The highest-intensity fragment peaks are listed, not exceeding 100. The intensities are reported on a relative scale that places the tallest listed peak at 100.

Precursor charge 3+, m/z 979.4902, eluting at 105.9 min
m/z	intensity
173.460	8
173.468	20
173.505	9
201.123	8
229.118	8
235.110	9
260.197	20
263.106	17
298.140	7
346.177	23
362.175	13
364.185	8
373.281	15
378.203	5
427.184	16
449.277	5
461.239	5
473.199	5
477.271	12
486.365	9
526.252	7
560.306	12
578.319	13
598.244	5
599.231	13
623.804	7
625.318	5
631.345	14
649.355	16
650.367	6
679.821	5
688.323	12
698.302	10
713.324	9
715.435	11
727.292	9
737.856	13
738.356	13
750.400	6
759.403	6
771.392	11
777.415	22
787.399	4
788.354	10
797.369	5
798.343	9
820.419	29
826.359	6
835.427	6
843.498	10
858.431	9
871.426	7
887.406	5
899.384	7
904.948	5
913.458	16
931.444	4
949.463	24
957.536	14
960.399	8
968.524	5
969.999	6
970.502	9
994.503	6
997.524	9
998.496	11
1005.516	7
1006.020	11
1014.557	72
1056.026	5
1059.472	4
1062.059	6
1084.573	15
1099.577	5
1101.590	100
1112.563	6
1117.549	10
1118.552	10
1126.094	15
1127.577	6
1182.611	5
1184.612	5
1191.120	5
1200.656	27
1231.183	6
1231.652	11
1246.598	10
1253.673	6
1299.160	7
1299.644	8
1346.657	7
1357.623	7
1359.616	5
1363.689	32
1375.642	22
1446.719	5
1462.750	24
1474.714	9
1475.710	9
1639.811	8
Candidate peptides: no peptide assigned

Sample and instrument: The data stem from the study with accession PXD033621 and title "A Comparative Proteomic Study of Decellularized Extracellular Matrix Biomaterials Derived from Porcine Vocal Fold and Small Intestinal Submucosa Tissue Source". Species: Sus scrofa. Conditions of this sample: material: small intestinal submucosa; treatment: decellularized (commercial). The proteins were cleaved with trypsin. The data come from Orbitrap Fusion.